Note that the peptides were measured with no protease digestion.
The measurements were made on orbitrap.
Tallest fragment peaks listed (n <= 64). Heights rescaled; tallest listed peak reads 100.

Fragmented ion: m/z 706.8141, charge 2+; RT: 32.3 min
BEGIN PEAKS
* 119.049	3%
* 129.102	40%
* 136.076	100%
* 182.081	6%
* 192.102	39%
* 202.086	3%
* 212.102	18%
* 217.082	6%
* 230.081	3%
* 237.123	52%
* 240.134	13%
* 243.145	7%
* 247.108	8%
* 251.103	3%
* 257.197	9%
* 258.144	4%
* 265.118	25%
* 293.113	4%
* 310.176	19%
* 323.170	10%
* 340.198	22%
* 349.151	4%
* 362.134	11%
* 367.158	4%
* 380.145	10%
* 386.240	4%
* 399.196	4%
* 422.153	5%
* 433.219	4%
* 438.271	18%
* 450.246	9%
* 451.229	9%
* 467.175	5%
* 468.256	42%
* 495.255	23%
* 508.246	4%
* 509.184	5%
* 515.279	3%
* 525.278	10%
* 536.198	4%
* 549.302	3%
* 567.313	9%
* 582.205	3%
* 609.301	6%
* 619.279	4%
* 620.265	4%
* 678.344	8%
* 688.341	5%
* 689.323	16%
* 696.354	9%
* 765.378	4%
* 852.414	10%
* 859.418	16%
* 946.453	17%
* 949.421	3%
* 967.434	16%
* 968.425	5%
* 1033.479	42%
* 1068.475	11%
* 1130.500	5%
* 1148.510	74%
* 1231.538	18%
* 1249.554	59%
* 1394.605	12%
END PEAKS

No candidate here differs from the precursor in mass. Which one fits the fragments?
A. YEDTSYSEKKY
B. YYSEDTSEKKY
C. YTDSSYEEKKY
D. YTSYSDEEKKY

The peptide is YTDSSYEEKKY (C). Match counts for b and y ions: 8 for A, 6 for B, 14 for C and 9 for D.

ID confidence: 99%
Peak assignments: {"182.081": "y_1 +Y", "310.176": "y_2 +K", "438.271": "y_3 +K", "567.313": "y_4 +E", "696.354": "y_5 +E", "859.418": "y_6 +Y", "946.453": "y_7 +S", "1033.479": "y_8 +S", "1148.510": "y_9 +D", "1249.554": "y_10 +T", "265.118": "b_2 +YT", "380.145": "b_3 +D", "467.175": "b_4 +S", "1231.538": "b_10", "549.302": "y_4-H2O", "678.344": "y_5-H2O", "1130.500": "y_9-H2O", "247.108": "b_2-H2O", "362.134": "b_3-H2O", "536.198": "b_5-H2O", "237.123": "a_2", "217.082": "int TD", "240.134": "int EK-H2O", "251.103": "int SY", "257.197": "int KK", "258.144": "int EK", "293.113": "int YE", "386.240": "int EKK", "422.153": "int YEE", "509.184": "int SYEE", "515.279": "int EEKK", "136.076": "immonium Y"}